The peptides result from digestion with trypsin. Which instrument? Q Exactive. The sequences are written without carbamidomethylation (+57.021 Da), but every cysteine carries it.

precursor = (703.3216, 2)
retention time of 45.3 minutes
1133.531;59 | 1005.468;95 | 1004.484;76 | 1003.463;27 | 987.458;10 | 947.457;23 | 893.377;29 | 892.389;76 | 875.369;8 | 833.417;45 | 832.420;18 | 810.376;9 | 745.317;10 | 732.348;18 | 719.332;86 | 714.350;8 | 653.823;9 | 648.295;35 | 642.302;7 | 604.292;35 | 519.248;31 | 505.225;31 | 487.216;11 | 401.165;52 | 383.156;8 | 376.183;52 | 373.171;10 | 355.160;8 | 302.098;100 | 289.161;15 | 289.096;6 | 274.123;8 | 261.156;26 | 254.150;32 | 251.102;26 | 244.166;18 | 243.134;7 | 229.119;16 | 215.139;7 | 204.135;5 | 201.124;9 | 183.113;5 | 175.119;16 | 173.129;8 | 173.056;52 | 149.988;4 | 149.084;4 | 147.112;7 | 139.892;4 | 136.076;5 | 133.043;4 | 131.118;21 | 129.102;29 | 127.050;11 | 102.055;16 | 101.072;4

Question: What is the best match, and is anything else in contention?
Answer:
1. GDEVICQVEN[Deamidated]GGK - 99%

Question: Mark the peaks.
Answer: b3 = 302.098, y9 = 1005.468, y8 = 892.389, b2 = 173.056, y4 = 376.183, b4 = 401.165, y6 = 604.292, y5 = 505.225, y1-H2O = 129.102, y3 = 261.156, y7 = 732.348, internal-EV = 229.119, imm(E) = 102.055, y5-H2O = 487.216, y9-H2O = 987.458, a4 = 373.171, internal-EV-CO = 201.124, b4-H2O = 383.156, y7-H2O = 714.350, internal-IC = 274.123, y1 = 147.112, internal-CQ = 289.096, y2 = 204.135, imm(Q) = 101.072, imm(C(cam)) = 133.043

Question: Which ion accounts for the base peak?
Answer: Ion: b3. m/z: 302.098. Corresponds to the first 3 residues (GDE), charge 1+.

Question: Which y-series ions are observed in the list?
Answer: y1, y2, y3, y4, y5, y6, y7, y8 and y9.

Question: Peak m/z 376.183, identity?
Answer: You are looking at y4 at m/z 376.183, which corresponds to the last 4 residues (NGGK), charge 1+.

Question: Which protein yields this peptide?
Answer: Pyruvate kinase (Pykl1, Q9VD23), residues 123 to 135; it is shared, with other genes numbering 1.